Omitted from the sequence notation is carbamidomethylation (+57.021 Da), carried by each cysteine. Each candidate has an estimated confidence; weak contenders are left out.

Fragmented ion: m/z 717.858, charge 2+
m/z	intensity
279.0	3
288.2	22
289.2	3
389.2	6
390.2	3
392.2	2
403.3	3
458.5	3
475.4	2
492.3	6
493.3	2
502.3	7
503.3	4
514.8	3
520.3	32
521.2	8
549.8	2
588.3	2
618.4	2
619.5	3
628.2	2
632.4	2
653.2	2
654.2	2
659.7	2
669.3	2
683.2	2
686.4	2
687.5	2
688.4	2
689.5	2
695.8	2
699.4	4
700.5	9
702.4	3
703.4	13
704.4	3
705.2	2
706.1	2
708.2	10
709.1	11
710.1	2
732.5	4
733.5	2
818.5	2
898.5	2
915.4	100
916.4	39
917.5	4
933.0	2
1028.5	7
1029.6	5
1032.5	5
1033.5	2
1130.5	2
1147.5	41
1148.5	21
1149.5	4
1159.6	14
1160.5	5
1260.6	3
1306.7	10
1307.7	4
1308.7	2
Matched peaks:
- y2, 288.2
- b3-H2O, 389.2
- y3, 403.3
- a4, 492.3
- b4-H2O, 502.3
- y9++, 514.8
- b4, 520.3
- b4 isotope, 521.2
- y5, 632.4
- y6, 703.4
- precursor-H2O++, 709.1
- b6, 732.5
- b6 isotope, 733.5
- y8-NH3, 898.5
- y8, 915.4
- y8 isotope, 916.4
- b8, 917.5
- y9, 1028.5
- y9 isotope, 1029.6
- b9, 1032.5
- b9 isotope, 1033.5
- b10, 1147.5
- b10 isotope, 1148.5
- y10, 1159.6
- y10 isotope, 1160.5
- b11, 1260.6
- y11, 1306.7
- y11 isotope, 1307.7
Leading candidate: KFMIPDANDDIR, 0.99
Modified residues: none; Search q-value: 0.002; Measured neutral mass: 1433.701 Da; Order taken from the database: P5-D6

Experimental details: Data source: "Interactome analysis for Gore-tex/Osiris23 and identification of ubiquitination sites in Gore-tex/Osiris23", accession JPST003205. Origin (species): Drosophila melanogaster. The study asks how the ER protein Gore-tex/Osiris23 (Gox) drives nanopore formation in Drosophila olfactory hair cuticle through ER-phagy and endocytosis. Affinity purification mass spectrometry of tagged Gox expressed in S2 cells was used to find interacting proteins, and a PTM analysis mapped Gox ubiquitination sites. Recorded for this sample: strain: Schneider 2 (S2) cells; material: cultured cells; medium: Sf-900II serum-free medium. The protease used was trypsin. Fragment m/z values are accurate only to about 0.5.